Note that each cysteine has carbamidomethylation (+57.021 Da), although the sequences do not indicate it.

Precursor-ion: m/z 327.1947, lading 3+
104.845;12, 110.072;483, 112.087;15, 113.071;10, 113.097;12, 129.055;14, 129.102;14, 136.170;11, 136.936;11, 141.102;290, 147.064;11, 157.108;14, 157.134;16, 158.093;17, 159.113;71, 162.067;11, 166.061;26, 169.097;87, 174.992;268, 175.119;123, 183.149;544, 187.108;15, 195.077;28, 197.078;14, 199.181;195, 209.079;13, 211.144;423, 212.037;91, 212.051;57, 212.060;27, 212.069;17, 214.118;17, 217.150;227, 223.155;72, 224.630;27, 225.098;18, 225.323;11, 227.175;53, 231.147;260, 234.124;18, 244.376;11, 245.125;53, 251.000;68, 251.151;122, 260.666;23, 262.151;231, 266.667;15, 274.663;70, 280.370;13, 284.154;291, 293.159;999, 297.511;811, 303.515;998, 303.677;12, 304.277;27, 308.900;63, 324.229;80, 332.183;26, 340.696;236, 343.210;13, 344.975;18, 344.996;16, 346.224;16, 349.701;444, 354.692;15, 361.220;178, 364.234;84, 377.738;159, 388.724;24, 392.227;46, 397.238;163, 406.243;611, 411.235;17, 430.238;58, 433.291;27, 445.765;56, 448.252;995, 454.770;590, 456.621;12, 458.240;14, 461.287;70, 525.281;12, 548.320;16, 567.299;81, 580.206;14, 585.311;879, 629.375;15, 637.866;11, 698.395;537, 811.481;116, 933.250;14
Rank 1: APLLHSVSR
Probability correct: 99%
Modified residues: none
Molecular formula: C43H74N14O12
Share of listed intensity explained: 79%
Source protein: Methylcytosine dioxygenase TET3 (TET3, O43151)
Protein positions: 1372-1380
Protein's organism: Homo sapiens
Neutral mass: 978.562 Da
Explained peaks: 110.072: imm. H, 112.087: imm. R-NH3, 141.102: a2+, 157.108: y1-H2O+, 158.093: y1-NH3+, 159.113: int SV-CO, 169.097: b2+, 175.119: y1+, 183.149: int PL-CO, 187.108: int SV, 199.181: int LL-CO, 211.144: int PL, 223.155: int LH-CO, 224.630: y4++, 225.098: int HS, 227.175: int LL, 245.125: y2-NH3+, 251.151: int LH, 262.151: y2+, 266.667: b5++, 284.154: y5-H2O++, 293.159: y5++, 303.515: y8+++, 324.229: int PLL, 340.696: y6-H2O++, 343.210: y3-H2O+, 349.701: y6++, 361.220: y3+, 364.234: int LLH, 397.238: y7-H2O++, 406.243: y7++, 430.238: y4-H2O+, 445.765: y8-H2O++, 448.252: y4+, 454.770: y8++, 461.287: int PLLH, 548.320: int PLLHS, 567.299: y5-H2O+, 585.311: y5+, 698.395: y6+, 811.481: y7+

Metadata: Source organism: Homo sapiens. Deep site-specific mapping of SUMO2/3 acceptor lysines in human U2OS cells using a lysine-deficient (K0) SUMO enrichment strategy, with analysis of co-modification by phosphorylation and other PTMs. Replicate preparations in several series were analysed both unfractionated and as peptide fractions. The sample: strain: U2OS; material: cells; method: Q Exactive HF; fraction: F6. enzyme=trypsin. MS/MS fragmentation: HCD.